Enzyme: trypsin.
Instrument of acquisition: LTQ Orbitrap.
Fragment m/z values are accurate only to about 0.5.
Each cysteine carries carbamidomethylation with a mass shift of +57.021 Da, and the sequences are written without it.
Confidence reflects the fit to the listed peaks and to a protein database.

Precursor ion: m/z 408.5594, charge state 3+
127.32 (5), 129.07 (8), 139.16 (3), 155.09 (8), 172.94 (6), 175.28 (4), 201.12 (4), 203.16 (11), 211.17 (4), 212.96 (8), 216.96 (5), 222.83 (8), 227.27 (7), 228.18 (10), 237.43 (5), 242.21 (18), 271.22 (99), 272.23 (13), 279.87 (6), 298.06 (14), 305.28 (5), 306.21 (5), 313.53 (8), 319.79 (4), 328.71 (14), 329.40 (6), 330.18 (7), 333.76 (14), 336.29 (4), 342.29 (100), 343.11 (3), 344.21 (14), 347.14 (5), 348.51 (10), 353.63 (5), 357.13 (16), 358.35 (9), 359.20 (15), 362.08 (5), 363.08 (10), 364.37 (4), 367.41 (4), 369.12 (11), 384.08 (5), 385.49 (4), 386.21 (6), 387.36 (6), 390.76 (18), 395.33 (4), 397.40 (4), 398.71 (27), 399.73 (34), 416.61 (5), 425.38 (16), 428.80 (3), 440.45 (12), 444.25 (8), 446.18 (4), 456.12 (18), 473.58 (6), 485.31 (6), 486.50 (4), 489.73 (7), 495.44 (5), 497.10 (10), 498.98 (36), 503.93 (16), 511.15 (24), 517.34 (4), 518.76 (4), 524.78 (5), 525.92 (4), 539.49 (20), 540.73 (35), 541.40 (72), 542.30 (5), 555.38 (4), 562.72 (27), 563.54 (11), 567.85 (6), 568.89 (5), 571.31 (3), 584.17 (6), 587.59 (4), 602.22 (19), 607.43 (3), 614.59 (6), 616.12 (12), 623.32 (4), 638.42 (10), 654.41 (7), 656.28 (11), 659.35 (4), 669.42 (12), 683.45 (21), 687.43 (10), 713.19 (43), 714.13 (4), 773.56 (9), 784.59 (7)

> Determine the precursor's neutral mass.
1222.656 Da, which is the difference m/z − 1.00728 multiplied by 3.

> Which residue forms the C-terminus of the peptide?
K = lysine.

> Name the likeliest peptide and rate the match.
VKDPAGDPPTVK, 0.99

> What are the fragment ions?
y(3) 347.14, y(4) 444.25, y(5) 541.40, y(5)^2+ 271.22, y(6) 656.28, y(6)^2+ 328.71, y(7) 713.19, y(7)^2+ 357.13, y(10)^2+ 498.98, y(11)^2+ 562.72, b(2) 228.18, b(5) 511.15, b(7) 683.45, b(7)^2+ 342.29, b(8)^2+ 390.76, b(11)^2+ 539.49, y(5) isotope 542.30, y(7) isotope 714.13

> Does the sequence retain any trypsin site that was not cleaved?
1: after K2.